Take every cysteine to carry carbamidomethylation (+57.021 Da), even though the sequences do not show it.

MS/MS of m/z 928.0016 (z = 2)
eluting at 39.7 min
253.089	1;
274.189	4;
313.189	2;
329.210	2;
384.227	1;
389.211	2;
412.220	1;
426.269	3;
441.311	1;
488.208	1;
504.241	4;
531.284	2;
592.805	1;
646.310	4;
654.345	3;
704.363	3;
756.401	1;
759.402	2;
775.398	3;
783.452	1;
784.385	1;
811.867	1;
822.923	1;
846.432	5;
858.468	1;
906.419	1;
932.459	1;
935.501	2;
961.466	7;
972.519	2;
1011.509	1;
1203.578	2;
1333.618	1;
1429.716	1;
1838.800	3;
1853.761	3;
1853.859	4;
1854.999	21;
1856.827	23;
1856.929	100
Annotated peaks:
274.189  y2
531.284  y5
646.310  y6
759.402  y7
858.468  y8
972.519  y9
1429.716  y13
426.269  b5
592.805  y11-NH3^2+
756.401  y14-NH3^2+
1854.999  p
Call: IVGGVLDQTNVLDEAGVR
Probability correct: 0.90
PTMs: none | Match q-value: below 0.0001 | Stretches of unproven order: I1-V5, L6-T9, E14-G16, V17-R18

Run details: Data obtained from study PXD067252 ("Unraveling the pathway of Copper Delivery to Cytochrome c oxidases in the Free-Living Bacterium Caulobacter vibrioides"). The sample was taken from Caulobacter vibrioides NA1000. Sample conditions: strain: NA1000; material: whole cells. Cleavage enzyme: trypsin. The instrument was timsTOF Pro.